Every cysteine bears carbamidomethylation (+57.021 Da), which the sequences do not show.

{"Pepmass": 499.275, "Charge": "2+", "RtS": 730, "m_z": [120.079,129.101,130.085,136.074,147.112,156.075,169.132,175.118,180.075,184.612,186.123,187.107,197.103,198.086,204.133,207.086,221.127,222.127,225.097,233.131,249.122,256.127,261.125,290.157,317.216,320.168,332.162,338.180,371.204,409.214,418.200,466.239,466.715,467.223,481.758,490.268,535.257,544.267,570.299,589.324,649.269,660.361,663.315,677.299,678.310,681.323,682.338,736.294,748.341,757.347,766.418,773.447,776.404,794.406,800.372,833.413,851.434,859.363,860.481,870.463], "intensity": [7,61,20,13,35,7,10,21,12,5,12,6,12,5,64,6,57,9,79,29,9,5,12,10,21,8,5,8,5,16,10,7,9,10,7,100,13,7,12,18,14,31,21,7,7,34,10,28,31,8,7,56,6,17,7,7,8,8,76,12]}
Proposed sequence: HSLAGSQLGK
Posterior probability: 0.99
Modifications: none
Elemental formula: C42H72N14O14
Calculated monoisotopic mass: 996.5352 Da
Intensity explained: 65%
Protein's organism: Caenorhabditis elegans
Neutral mass: 996.535 Da
Peak annotations:
  129.10 y1-H2O
  130.09 y1-NH3
  147.11 y1
  186.12 y2-H2O
  187.11 y2-NH3
  197.10 a2
  204.13 y2
  207.09 b2-H2O
  225.10 b2
  317.22 y3
  320.17 b3-H2O
  332.16 b7-H2O++
  338.18 b3
  409.21 b4
  466.24 b5
  490.27 precursor-H2O++
  535.26 b6-H2O
  589.32 y6
  660.36 y7
  663.32 b7-H2O
  681.32 b7
  766.42 a8
  773.45 y8
  776.40 b8-H2O
  794.41 b8
  833.41 b9-H2O
  851.43 b9
  860.48 y9

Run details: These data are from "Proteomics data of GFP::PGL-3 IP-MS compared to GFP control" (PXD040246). Derived from Caenorhabditis elegans. Sample conditions: material: embryos; treatment: heat stress (26 °C); extract: GFP-Trap immunoprecipitation. The sample was digested using trypsin. Fragmentation: HCD; instrument: Orbitrap Exploris 480.